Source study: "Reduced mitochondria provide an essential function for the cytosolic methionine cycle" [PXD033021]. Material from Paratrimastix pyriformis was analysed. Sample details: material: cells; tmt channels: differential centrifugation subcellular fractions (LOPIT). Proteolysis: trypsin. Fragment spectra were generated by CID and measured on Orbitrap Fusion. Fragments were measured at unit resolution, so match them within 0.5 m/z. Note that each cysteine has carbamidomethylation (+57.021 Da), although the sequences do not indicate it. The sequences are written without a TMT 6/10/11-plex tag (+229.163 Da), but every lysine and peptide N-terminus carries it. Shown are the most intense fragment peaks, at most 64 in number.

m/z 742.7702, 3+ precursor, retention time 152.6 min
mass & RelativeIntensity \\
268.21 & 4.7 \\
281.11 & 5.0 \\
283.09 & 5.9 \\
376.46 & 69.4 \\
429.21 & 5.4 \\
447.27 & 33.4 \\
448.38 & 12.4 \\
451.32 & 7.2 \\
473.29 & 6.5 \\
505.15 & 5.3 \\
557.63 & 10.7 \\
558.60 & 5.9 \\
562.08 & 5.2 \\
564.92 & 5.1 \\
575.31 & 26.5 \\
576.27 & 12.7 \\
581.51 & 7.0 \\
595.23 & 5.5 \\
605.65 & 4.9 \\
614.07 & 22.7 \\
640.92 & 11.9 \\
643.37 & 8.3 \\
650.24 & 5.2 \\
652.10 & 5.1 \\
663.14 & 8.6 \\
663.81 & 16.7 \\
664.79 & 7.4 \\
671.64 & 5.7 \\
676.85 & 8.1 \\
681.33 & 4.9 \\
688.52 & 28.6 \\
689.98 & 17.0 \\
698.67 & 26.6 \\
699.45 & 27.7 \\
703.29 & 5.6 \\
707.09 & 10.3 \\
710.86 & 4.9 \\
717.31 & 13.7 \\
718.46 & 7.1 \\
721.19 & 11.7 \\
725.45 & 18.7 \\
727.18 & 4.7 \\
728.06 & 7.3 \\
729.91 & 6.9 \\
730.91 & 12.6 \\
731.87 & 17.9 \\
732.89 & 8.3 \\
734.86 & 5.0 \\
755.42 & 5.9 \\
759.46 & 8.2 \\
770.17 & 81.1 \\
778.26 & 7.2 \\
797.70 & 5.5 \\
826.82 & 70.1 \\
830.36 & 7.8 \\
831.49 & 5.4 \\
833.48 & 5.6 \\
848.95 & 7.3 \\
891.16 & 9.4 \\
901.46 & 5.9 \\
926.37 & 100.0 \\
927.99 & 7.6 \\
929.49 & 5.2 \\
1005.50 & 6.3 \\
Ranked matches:
- LELAECPALVAAALQAK, probability 0.99
Explained intensity: 58%
Bonds covered: 7 of 16
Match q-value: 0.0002
Protein match: Uncharacterized protein (PAPYR_732, A0ABQ8UUB6)
Position in protein: 732-748
Neutral mass: 2225.289 Da
Order taken from the database: L1-L9
Identified fragments:
mz,ion
376.46,y1
447.27,y2
575.31,y3
688.52,y4
759.46,y5
901.46,y7
614.07,b9 2+
663.81,b10 2+
770.17,b13 2+
826.82,b14 2+
926.37,b16 2+
689.98,b11-H2O 2+
725.45,b12-H2O 2+
557.63,y9 2+ or b8 2+
448.38,y2 isotope
576.27,y3 isotope